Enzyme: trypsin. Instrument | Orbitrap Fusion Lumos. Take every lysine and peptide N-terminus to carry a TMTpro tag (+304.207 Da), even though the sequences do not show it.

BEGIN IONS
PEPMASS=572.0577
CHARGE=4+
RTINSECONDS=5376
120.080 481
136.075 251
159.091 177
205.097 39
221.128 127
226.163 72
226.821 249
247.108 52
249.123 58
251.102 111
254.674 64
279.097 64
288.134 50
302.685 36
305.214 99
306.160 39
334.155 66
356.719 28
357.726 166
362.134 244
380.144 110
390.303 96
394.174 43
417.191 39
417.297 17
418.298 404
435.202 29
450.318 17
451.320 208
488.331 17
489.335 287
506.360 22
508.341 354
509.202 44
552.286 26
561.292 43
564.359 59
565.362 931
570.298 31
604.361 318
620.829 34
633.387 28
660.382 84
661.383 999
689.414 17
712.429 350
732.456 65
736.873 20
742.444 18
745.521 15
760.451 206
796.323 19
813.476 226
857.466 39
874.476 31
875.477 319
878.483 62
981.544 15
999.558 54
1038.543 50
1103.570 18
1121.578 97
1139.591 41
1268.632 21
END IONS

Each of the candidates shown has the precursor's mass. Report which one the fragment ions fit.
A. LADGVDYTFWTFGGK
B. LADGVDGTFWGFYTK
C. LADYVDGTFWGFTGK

The answer is A, LADGVDYTFWTFGGK. Count of matched b and y ions: 17 for A, 8 for B and 11 for C.

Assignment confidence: high
Fragment matches:
  661.383 b4
  565.362 y3
  120.080 immonium F
  418.298 b1
  508.341 y2
  712.429 y4
  875.477 b6
  604.361 b3
  489.335 b2
  136.075 immonium Y
  362.134 internal-DYT-H2O
  813.476 y5
  451.320 y1
  760.451 b5
  159.091 immonium W
  221.128 internal-TF-CO
  251.102 internal-DY-CO
  380.144 internal-DYT
  305.214 intact tag
  1121.578 b8-H2O
  390.303 a1
  226.163 y1++
  334.155 internal-FW
  732.456 a5
  254.674 y2++
  279.097 internal-DY
  249.123 internal-TF
  999.558 y6
  1038.543 b7
  288.134 internal-WT
  1139.591 b8
  205.097 internal-FG
  417.191 internal-TFW-H2O
  857.466 b6-H2O
  306.160 internal-FW-CO
  435.202 internal-TFW
  356.719 y4++
  633.387 a4
  742.444 b5-H2O
  981.544 y6-H2O